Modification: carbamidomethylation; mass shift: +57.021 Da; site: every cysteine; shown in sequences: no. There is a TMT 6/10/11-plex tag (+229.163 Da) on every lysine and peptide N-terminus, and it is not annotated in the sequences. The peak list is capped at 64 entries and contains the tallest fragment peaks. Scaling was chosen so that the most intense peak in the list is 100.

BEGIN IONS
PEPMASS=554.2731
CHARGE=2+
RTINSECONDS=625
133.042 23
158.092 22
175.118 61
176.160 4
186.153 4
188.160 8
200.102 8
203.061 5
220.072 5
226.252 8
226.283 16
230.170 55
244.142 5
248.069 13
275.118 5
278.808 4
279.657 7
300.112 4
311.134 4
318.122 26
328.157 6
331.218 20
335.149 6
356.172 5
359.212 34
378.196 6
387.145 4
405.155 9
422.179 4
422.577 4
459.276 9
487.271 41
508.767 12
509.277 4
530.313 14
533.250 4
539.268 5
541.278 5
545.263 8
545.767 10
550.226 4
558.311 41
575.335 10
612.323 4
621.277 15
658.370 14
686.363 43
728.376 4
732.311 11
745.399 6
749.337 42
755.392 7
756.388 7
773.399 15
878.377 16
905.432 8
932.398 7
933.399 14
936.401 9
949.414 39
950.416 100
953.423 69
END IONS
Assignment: EQAQSCR [firm]
Mods: only the fixed ones
Molecular formula: C40[13C]4H75N14[15N]O16S
Monoisotopic mass: 1106.5341 Da
Precursor error: -2.3 ppm
Cleavages seen: 6 of 6
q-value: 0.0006
Protein: Spectrin alpha chain, non-erythrocytic 1 (SPTAN1, Q13813)
Organism: Homo sapiens
Precursor neutral mass: 1106.532 Da
Annotated peaks:
y1 +R	175.118
y2 +C	335.149
y3 +S	422.179
y5 +AQ	621.277
y6 +Q	749.337
b1 +E	359.212
b2 +Q	487.271
b3 +A	558.311
b4 +Q	686.363
b5 +S	773.399
y1-NH3	158.092
y2-NH3	318.122
y3-NH3	405.155
y6-NH3	732.311
b3-NH3	541.278
b5-H2O	755.392
a1	331.218
a2	459.276
a3	530.313
a4	658.370
a5	745.399
precursor-H2O 2+	545.263
precursor-NH3 2+	545.767
internal-QA	200.102
internal-SC	248.069
imm C(cam)	133.042
cleaved tag	230.170

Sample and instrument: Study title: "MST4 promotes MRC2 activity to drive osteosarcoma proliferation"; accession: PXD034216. The sample originates from Homo sapiens. Recorded for this sample: strain: SaOS-2; material: osteosarcoma cells; tmt mix: MST4 overexpression and empty vector control, three replicates each. Proteins were subjected to digestion with trypsin. Setup: Orbitrap Fusion, HCD.